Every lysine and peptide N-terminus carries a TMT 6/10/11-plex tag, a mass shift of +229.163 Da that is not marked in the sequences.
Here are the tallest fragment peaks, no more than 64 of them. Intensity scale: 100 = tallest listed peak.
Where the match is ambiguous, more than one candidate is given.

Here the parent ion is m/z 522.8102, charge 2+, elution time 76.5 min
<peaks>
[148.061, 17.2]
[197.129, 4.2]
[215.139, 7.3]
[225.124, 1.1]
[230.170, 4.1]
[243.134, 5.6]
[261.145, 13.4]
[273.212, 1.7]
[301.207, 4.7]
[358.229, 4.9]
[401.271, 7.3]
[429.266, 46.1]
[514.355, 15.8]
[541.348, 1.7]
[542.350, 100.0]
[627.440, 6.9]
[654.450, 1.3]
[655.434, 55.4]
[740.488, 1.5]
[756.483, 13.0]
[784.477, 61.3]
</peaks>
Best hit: AGAIIEIE
Probability: 0.99
Mods: only the fixed ones
Theoretical neutral mass: 1043.6066 Da
Cleavages seen: 7 of 7
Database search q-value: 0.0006
Observed mass: 1043.606 Da
Residues whose order the peaks leave open: none
Annotation: 148.06 [y1]; 230.17 [tag ion]; 243.13 [y2-H2O]; 261.15 [y2]; 273.21 [a1]; 301.21 [b1]; 358.23 [b2]; 401.27 [a3]; 429.27 [b3]; 514.36 [a4]; 542.35 [b4]; 627.44 [a5]; 655.43 [b5]; 756.48 [a6]; 784.48 [b6]

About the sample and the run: Sample: Drosophila melanogaster. The sample: run type: fraction series; strain: w1118; material: thorax (skeletal muscle), male; mixed conditions: age 1 week and 8 weeks; fraction: 11. The digestion used trypsin. Fragmentation: HCD; instrument: Orbitrap Fusion.